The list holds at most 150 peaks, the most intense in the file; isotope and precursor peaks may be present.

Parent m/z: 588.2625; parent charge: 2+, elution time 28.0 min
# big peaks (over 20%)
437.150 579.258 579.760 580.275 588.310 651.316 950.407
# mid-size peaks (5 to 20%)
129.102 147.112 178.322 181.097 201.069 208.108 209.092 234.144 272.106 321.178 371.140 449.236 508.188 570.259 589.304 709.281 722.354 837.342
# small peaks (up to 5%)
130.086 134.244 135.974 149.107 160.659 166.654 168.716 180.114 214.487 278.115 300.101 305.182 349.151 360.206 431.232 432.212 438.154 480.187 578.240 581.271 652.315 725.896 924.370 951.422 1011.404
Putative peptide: QPC[Nethylmaleimide]AAMQSSK
Confidence: very strong, 99%
Molecular formula: C47H78N14O17S2 | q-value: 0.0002 | Order not fixed by the main ion series: Q1-P2
Ions assigned:
129.102	y(1)-18
130.086	y(1)-17
147.112	y(1)
208.108	b(2)-18
209.092	b(2)-17
234.144	y(2)
272.106	internal C[Nethylmaleimide]A-28
300.101	internal C[Nethylmaleimide]A
321.178	y(3)
371.140	internal C[Nethylmaleimide]AA
431.232	y(4)-18
432.212	y(4)-17
437.150	b(3)-17
438.154	b(3)-17 M+1
449.236	y(4)
508.188	b(4)-17
578.240	b(5)-18
579.258	p-18^2
579.760	p-18^2 M+1
580.275	y(5)
651.316	y(6)
652.315	y(6) M+1
709.281	b(6)-18
722.354	y(7)
837.342	b(7)-18
924.370	b(8)-18
950.407	y(8)
1011.404	b(9)-18

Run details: Species in the dataset: Yarrowia lipolytica and Rhodotorula toruloides. Conditions of this sample: strain: IFO0880; material: cells; method: label-free data-dependent acquisition, Orbitrap Fusion Lumos. Cleaved with trypsin. Peptide fragmentation: HCD.